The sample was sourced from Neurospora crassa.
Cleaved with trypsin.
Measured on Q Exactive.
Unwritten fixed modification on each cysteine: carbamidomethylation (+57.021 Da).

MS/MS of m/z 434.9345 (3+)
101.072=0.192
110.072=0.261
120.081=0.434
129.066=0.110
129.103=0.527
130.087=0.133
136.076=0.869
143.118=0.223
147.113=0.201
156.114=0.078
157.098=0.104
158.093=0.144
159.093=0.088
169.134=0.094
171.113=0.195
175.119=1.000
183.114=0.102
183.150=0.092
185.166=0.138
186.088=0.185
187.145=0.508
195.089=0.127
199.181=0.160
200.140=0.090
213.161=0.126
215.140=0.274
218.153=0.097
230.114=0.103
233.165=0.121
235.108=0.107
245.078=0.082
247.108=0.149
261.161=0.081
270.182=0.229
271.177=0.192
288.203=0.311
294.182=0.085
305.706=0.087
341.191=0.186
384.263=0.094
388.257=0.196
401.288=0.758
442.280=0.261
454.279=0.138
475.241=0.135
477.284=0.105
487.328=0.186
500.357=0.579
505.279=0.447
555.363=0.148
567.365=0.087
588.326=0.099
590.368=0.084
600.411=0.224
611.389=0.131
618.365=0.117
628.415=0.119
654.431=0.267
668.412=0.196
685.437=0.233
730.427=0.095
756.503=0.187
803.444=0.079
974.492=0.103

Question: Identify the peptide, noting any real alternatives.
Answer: KFTGALGQVLIR 99%

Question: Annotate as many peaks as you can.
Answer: 101.072 imm Q | 120.081 imm F | 158.093 y1-NH3 | 175.119 y1 | 230.114 TGA internal | 271.177 y2-NH3 | 288.203 y2 | 384.263 y3-NH3 | 401.288 y3 | 477.284 a5 | 500.357 y4 | 505.279 b5 | 590.368 a6 | 611.389 y5-NH3 | 618.365 b6 | 628.415 y5 | 668.412 y6-NH3 | 685.437 y6 | 803.444 b8